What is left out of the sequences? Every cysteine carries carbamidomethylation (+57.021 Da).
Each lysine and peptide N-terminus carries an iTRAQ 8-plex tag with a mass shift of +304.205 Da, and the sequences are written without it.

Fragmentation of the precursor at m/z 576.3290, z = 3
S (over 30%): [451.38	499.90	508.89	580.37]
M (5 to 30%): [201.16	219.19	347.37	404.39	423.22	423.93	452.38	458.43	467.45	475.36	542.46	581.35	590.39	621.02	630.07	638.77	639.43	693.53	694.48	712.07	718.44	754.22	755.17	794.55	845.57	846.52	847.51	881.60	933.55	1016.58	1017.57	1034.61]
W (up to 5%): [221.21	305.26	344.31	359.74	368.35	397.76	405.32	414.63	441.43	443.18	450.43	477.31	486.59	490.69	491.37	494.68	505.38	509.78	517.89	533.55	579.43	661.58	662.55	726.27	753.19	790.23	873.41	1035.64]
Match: VADQQSTLEK, secure, 99%
PTMs: only the fixed ones; Molecular formula: C60[13C]14H127N19[15N]2O25; Error: -4.1 ppm; Bonds covered: 9 of 9; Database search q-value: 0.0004; Measured neutral mass: 1725.965 Da; Order not fixed by the main ion series: none
Fragment matches: y3++ = 347.37; y4++ = 397.76; b1 = 404.39; b1 isotope = 405.32; b5++ = 423.93; y5++ = 441.43; y1 = 451.38; y1 isotope = 452.38; b6-H2O++ = 458.43; b6++ = 467.45; b2 = 475.36; y6++ = 505.38; b7-H2O++ = 508.89; b7++ = 517.89; y2 = 580.37; y2 isotope = 581.35; b3 = 590.39; b9++ = 638.77; y9++ = 662.55; y3 = 693.53; y3 isotope = 694.48; b4 = 718.44; y4 = 794.55; b5 = 846.52; b5 isotope = 847.51; y5 = 881.60; b6 = 933.55; b7-H2O = 1016.58; b7-H2O isotope = 1017.57; b7 = 1034.61; b7 isotope = 1035.64

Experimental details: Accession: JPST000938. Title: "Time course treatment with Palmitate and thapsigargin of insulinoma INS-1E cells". Sample origin: Rattus rattus. Sample details: material: INS-1E insulinoma cells; strain: INS-1E. Enzyme used for proteolysis: trypsin. Tandem mass spectra were obtained on LTQ Orbitrap Velos by means of CID fragmentation. MS2 resolution: low (0.5 m/z tolerance).